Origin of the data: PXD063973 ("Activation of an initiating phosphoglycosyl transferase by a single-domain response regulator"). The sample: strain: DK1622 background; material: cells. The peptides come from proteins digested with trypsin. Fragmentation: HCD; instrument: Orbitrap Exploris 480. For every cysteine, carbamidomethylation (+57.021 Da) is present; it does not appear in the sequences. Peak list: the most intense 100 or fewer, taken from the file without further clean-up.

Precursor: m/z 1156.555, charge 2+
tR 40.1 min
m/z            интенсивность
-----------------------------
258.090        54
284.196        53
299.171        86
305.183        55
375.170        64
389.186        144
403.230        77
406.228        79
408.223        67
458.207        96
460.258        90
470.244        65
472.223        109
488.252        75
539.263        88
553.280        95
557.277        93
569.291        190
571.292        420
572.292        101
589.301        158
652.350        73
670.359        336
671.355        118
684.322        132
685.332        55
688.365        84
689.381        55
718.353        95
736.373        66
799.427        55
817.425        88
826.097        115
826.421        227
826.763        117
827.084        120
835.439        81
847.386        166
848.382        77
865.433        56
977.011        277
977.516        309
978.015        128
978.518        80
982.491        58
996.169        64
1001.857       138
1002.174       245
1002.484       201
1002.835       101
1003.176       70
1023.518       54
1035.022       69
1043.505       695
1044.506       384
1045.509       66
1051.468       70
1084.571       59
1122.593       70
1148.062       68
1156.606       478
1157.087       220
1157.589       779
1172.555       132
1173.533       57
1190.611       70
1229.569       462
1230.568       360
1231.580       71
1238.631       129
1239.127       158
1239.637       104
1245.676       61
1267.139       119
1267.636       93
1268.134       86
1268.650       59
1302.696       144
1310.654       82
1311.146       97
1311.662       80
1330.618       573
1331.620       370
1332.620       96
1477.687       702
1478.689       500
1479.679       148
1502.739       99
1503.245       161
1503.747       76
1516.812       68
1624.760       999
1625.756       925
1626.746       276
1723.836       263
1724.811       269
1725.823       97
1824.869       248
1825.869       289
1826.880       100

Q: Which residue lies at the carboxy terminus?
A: Lysine [K].

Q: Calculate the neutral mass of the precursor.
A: In daltons, 2311.095, from (m/z − 1.00728) × 2.

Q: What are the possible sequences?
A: VGSMLTVFFTGEPVYDYTSAK
Conf.: 90%

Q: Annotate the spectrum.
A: 305.183 (y3), 375.170 (b4), 389.186 (internal-GSML), 406.228 (y4), 460.258 (a5), 470.244 (b5-H2O), 488.252 (b5), 569.291 (y5), 571.292 (b6-H2O), 572.292 (b6-H2O 13C), 589.301 (b6), 670.359 (b7-H2O), 684.322 (y6), 685.332 (y6 13C), 688.365 (b7), 817.425 (b8-H2O), 835.439 (b8), 847.386 (y7), 982.491 (b9), 1043.505 (y9), 1044.506 (y9 13C), 1045.509 (y9 13C2), 1148.062 (prec-NH3 2+), 1172.555 (y10), 1229.569 (y11), 1230.568 (y11 13C), 1231.580 (y11 13C2), 1330.618 (y12), 1331.620 (y12 13C), 1332.620 (y12 13C2), 1477.687 (y13), 1478.689 (y13 13C), 1624.760 (y14), 1625.756 (y14 13C), 1626.746 (y14 13C2), 1723.836 (y15), 1824.869 (y16), 1825.869 (y16 13C), 1826.880 (y16 13C2)

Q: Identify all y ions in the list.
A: y3, y4, y5, y6, y7, y9, y10, y11, y12, y13, y14, y15 and y16.

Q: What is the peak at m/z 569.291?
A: The identity of the m/z 569.291 peak is y5: the last 5 residues (YTSAK), charge 1+.